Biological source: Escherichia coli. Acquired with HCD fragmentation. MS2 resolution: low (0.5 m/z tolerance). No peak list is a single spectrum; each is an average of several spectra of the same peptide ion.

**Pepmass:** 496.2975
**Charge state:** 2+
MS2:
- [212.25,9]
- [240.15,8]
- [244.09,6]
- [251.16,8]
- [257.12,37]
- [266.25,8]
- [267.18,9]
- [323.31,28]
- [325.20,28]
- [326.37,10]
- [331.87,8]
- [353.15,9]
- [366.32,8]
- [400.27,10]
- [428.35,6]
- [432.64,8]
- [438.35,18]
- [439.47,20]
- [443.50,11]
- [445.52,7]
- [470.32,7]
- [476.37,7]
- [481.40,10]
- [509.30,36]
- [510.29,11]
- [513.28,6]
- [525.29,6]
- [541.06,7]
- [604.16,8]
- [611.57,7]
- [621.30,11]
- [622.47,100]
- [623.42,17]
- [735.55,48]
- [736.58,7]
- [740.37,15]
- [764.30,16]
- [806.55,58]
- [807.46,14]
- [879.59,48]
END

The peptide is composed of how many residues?
10 residues in total.

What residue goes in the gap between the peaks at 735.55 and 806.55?
Observed 71.00, residue mass 71.04, matched to alanine (A).

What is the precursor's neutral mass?
A neutral mass of 990.580 Da follows from (m/z − 1.00728) × 2.

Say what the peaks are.
b3-17 240.15; b3 257.12; y2 266.25; y3 323.31; b4-17 353.15; y4 438.35; y5 509.30; y5+i 510.29; y6 622.47; y6+i 623.42; y7 735.55; y7+i 736.58; y8 806.55; y8+i 807.46

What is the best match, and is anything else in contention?
#1 ANALLADGL(+6.02)K: 99%

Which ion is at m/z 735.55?
What appears at m/z 735.55 is y7, namely the last 7 residues (LLADGLK), charge 1+.